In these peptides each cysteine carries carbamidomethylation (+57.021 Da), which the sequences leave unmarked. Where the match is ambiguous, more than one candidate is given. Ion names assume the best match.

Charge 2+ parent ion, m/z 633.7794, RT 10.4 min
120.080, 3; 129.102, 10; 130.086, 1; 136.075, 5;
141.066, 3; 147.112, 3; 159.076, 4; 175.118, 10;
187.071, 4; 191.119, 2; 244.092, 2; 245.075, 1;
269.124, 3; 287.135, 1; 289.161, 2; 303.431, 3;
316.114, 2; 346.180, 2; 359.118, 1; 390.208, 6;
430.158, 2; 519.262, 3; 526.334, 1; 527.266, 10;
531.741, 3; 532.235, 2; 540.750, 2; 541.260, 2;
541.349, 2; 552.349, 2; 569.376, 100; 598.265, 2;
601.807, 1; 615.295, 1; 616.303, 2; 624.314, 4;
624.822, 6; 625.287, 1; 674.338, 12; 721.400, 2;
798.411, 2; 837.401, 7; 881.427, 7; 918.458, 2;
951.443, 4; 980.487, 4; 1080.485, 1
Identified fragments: y1 (175.118), y2 (289.161), y3 (390.208), y4 (527.266), y5 (674.338), y6 (837.401), y7 (951.443), y8 (1080.485), y8^2 (540.750), y9^2 (598.265), b2 (187.071), b3 (316.114), b4 (430.158), y8-H2O^2 (531.741), y8-NH3^2 (532.235), a2 (159.076), internal-DEN (359.118), immonium F (120.080), immonium Y (136.075)
Peptide: ADENYFHTNR, very high, 99%
Modified residues: none
Molecular formula: C54H75N17O19
Precursor error: +1.4 ppm
Intensity explained: 32%
Backbone bonds with an ion: 9 of 9
Residues whose order the peaks leave open: none

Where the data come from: Digestion enzyme: trypsin. Fragmentation type: HCD.